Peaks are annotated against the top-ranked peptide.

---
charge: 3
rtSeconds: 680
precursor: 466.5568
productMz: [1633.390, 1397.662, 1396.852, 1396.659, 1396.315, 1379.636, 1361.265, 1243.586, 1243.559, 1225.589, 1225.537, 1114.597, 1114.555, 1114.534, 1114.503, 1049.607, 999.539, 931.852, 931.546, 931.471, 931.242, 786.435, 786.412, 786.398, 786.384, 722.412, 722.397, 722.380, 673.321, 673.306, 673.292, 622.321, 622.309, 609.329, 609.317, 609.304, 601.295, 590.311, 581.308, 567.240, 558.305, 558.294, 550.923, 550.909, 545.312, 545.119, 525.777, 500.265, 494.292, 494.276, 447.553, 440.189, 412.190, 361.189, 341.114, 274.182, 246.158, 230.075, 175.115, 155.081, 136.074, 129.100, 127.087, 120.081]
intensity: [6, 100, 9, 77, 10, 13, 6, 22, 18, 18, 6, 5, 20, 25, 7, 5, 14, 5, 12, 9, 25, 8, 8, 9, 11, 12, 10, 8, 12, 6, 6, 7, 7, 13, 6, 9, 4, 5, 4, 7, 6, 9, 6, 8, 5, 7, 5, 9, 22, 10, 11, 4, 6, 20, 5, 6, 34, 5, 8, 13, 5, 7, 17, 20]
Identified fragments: y1 at 175.115; y2 at 274.182; y4 at 558.294; y5 at 673.306; y6 at 786.398; y9 at 999.539; y9++ at 500.265; y10 at 1114.534; y11 at 1243.586; y11++ at 622.309; y12+++ at 447.553; b2 at 155.081; y4-CH4SO at 494.292; y5-CH4SO at 609.317; y6-CH4SO at 722.397; y11-H2O at 1225.589; a2 at 127.087; p at 1397.662
Candidate peptides: {"GPEDGGVLDHM[Oxidation]VR": "very high"}
Modifications: oxidation on M11
Chemical formula: C57H92N18O21S
Monoisotopic mass: 1396.6405 Da
Protein: Ankyrin repeat domain-containing protein 33B (ANKRD33B, A6NCL7)
Organism: Homo sapiens
Neutral mass: 1396.649 Da
Residues the ladder does not order: G5-V7, H10-M11

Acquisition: This one is from Homo sapiens. Sample details: run type: fraction series; strain: IHW09063; material: HLA-homozygous B lymphoblastoid cells; medium: RPMI with 15% fetal bovine serum and sodium pyruvate; extract: HLA-DQ-bound peptides (SPVL3 antibody affinity eluate); fraction: RP-HPLC fraction 20. Protease digestion: not performed. The spectra were recorded on TripleTOF 5600.